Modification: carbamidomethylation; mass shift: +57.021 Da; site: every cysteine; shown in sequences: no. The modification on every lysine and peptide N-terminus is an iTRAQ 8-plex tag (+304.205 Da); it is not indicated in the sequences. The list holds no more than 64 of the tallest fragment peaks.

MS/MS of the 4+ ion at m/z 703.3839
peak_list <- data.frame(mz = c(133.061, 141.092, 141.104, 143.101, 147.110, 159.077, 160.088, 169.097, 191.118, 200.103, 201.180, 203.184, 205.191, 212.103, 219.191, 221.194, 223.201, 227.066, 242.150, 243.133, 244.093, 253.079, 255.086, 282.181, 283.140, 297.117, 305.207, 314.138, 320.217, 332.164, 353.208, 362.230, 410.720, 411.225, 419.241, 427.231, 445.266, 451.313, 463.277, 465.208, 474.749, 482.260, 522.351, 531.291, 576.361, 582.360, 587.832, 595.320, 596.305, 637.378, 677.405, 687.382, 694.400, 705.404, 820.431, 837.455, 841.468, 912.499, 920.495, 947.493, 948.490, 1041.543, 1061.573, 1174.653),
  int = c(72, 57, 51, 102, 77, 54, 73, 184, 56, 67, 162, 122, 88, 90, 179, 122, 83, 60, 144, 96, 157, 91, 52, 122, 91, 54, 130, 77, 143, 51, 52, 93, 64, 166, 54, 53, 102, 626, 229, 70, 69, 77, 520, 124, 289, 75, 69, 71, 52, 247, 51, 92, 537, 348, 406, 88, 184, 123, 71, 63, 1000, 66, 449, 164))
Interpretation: GTLEDQIISANPLLEAFGN[+0.9840]AK (prob. 99%)
Mods: deamidation on N19
Elemental formula: C111[13C]14H204N30[15N]2O40
Theoretical neutral mass: 2809.5323 Da
Explained intensity: 64%
Residues the ladder does not order: S9-L14
Interpreted peaks: 451.313 y_1+, 522.351 y_2+, 637.378 y_3+, 694.400 y_4+, 841.468 y_5+, 912.499 y_6+, 1041.543 y_7+, 362.230 b_1+, 463.277 b_2+, 576.361 b_3+, 705.404 b_4+, 820.431 b_5+, 948.490 b_6+, 1061.573 b_7+, 1174.653 b_8+, 445.266 b_2-H2O+, 687.382 b_4-H2O+, 677.405 a_4+, 920.495 a_6+, 212.103 internal-NP, 242.150 internal-QI, 243.133 internal-LE, 244.093 internal-DQ, 283.140 internal-ANP

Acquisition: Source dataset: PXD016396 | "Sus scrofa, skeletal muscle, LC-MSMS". Sample origin: Sus scrofa domesticus. The sample: run type: fraction series; strain: Duroc x Landrace x Large White crossbred; material: longissimus dorsi skeletal muscle; multiplexed diets: control (1.31% lysine), lysine deficiency (0.83% lysine), lysine rescue, pooled reference; fraction: 12. The digestion used trypsin. Data were collected with HCD fragmentation on Orbitrap Fusion.